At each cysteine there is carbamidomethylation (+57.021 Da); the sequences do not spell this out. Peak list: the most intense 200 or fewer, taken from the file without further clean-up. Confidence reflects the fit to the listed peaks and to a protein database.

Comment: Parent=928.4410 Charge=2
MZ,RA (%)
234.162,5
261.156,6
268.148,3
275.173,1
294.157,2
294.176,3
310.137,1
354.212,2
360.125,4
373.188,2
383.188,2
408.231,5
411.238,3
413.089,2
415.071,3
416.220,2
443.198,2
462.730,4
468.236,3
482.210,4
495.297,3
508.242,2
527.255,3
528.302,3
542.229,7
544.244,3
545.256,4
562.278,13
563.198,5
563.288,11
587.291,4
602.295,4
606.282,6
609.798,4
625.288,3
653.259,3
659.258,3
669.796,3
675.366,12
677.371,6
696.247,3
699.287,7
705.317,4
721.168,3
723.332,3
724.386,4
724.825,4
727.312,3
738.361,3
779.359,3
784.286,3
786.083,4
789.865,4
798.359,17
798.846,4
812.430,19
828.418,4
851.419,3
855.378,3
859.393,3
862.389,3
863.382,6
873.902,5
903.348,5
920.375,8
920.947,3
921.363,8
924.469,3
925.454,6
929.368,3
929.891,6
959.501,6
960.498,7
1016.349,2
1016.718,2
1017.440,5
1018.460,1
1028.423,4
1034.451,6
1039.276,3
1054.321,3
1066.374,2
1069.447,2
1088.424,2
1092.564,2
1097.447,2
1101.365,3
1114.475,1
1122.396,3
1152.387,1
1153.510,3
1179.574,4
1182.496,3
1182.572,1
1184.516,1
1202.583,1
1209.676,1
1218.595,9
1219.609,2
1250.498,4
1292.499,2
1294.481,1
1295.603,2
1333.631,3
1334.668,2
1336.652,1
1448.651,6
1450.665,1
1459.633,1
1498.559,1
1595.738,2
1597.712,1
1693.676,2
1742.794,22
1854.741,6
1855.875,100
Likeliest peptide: IFFDDQMFHIESAQK, probability 99%
Elemental formula: C85H122N20O25S
Calculated monoisotopic mass: 1854.8611 Da
Precursor mass error: +3.4 ppm
Share of listed intensity explained: 45%
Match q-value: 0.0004
Specificity: one end was not made by the enzyme
Matched peaks: 261.16 b2 | 275.17 y2 | 408.23 b3 | 416.22 y4-NH3 | 545.26 y5-NH3 | 562.28 y5 | 609.80 y10 2+ | 675.37 y6 | 724.83 y12 2+ | 798.36 y13 2+ | 812.43 y7 | 855.38 b14 2+ | 863.38 y14-NH3 2+ | 959.50 y8 | 960.50 y8 isotope | 1218.60 y10 | 1333.63 y11 | 1448.65 y12 | 1595.74 y13 | 1742.79 y14 | 1855.88 prec

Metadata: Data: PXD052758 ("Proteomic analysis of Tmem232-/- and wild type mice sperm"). The specimen is from Mus musculus. Recorded for this sample: material: sperm from caudal epididymis; time: 8 weeks old; multiplexed genotypes: Tmem232 knockout and wild type. The protein sample was treated with trypsin for digestion. MS instrument: timsTOF Pro. Processing: isotope clusters collapsed and converted to charge 1; other peaks left as measured.